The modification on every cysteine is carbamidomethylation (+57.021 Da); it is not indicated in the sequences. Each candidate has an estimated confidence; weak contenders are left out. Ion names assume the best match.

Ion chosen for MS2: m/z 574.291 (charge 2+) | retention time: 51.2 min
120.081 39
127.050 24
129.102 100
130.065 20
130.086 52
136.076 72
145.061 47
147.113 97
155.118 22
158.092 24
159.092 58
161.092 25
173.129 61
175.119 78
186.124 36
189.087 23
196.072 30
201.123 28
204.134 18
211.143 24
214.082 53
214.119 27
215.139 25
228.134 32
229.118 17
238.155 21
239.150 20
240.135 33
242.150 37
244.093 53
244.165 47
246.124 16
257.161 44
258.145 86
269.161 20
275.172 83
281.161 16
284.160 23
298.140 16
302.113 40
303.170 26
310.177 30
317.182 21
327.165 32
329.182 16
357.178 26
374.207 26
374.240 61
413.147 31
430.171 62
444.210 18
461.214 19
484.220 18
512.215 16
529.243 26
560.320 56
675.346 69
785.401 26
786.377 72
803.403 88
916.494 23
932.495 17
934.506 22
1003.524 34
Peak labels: y1 = 147.113, y2 = 275.172, y3 = 374.240, y4 = 560.320, y5 = 675.346, y6 = 803.403, y7 = 916.494, y8 = 1003.524, b1 = 145.061, y1-H2O = 129.102, y1-NH3 = 130.086, y2-H2O = 257.161, y2-NH3 = 258.145, y6-H2O = 785.401, y6-NH3 = 786.377, b2-H2O = 214.082, b3-H2O = 327.165, a3 = 317.182, internal-SIQ = 329.182, internal-IQD = 357.178, internal-QDW = 430.171, internal-SIQD = 444.210, internal-QDWV = 529.243, W immonium = 159.092
Peptide candidates:
1. (+43.01)-TSIQDWVQK, very strong, 99%
Modified residues: carbamylation on the N-terminus; Protein: Haptoglobin (HP, P00738); Location: 393-401; Protein's organism: Homo sapiens

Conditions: The specimen is from Homo sapiens. Fragmentation = HCD.